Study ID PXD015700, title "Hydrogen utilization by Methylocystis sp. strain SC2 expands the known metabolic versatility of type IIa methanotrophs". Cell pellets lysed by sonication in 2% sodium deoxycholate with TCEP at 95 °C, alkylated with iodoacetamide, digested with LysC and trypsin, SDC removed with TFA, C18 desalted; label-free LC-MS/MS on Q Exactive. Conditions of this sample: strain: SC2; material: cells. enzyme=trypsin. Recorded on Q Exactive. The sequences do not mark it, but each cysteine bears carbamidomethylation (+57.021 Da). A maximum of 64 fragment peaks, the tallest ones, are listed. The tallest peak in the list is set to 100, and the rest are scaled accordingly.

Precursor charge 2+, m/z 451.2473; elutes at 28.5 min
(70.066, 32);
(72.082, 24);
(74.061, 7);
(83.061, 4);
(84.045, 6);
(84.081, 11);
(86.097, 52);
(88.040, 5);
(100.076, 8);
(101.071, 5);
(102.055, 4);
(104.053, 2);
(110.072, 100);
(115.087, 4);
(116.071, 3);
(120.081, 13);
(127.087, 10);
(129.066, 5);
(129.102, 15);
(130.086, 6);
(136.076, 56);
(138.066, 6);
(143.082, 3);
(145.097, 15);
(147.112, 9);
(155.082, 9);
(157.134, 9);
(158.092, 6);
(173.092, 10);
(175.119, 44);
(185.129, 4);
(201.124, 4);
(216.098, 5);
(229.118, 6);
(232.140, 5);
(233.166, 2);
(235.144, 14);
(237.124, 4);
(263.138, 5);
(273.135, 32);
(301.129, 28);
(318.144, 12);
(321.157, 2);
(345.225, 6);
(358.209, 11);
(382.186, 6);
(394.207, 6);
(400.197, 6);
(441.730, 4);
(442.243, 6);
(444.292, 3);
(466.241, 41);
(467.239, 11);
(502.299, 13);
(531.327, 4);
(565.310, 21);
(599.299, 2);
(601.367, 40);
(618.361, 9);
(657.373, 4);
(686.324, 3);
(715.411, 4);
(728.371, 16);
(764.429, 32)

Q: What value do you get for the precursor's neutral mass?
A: 900.480 Da. Working: subtract the proton mass 1.00728 from the m/z, then multiply by 2.

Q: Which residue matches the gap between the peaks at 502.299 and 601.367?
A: The separation is 99.068, consistent with valine (V) at residue mass 99.068.

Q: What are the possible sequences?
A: HYVLNGAK (prob. 0.95)

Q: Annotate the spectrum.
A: {"147.112": "y1", "502.299": "y5", "601.367": "y6", "764.429": "y7", "301.129": "b2", "400.197": "b3", "129.102": "y1-H2O", "130.086": "y1-NH3", "201.124": "y2-NH3", "382.186": "b3-H2O", "273.135": "a2", "442.243": "precursor-H2O 2+", "101.071": "GA-CO internal", "129.066": "GA internal", "235.144": "YV-CO internal", "263.138": "YV internal", "72.082": "imm(V)", "84.081": "imm(K-NH3)", "86.097": "imm(L/I)", "110.072": "imm(H)", "136.076": "imm(Y)"}

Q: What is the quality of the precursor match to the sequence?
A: The computed m/z is 451.2482; the error is therefore -1.9 ppm.

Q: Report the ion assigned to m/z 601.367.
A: m/z 601.367 is assigned as y6, that is, the last 6 residues (VLNGAK), charge 1+.

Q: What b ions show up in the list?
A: b2 and b3.

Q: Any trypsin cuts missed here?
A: Missed sites: 0.